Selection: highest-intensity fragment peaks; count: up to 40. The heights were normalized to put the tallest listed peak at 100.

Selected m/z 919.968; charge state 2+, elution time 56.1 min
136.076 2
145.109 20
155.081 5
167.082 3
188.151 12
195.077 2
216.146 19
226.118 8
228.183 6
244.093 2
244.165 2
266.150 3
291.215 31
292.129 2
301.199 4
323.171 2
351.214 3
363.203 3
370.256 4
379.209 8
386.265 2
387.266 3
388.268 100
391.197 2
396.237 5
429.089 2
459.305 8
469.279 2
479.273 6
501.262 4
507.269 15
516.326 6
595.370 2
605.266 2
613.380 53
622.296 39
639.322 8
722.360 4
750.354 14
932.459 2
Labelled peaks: {"291.215": "y1", "388.268": "y2", "459.305": "y3", "516.326": "y4", "613.380": "y5", "216.146": "b1", "379.209": "b2", "507.269": "b3", "622.296": "b4", "750.354": "b5", "370.256": "y2-H2O", "722.360": "y12-NH3^2", "605.266": "b4-NH3", "932.459": "b7-H3PO4", "188.151": "a1", "351.214": "a2", "479.273": "a3", "155.081": "int PG", "226.118": "int PGA", "244.093": "int QD", "292.129": "int YQ", "323.171": "int PGAP", "136.076": "Imm-Y", "145.109": "whole tag"}
Call: [iTRAQ4plex]-AYQDQIS[Phospho]PVPGAPK[iTRAQ4plex]
P(correct): 0.99
Other candidates: none found
Bond coverage: 10 of 13 | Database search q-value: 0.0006 | Protein: Myocardin-related transcription factor A (MRTFA, Q969V6) | Position in protein: 379-392 | Neutral mass: 1837.921 Da

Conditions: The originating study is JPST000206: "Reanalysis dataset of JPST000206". Source species: Homo sapiens. Peptides were produced with trypsin as the protease. Instrument for these spectra: LTQ Orbitrap Velos.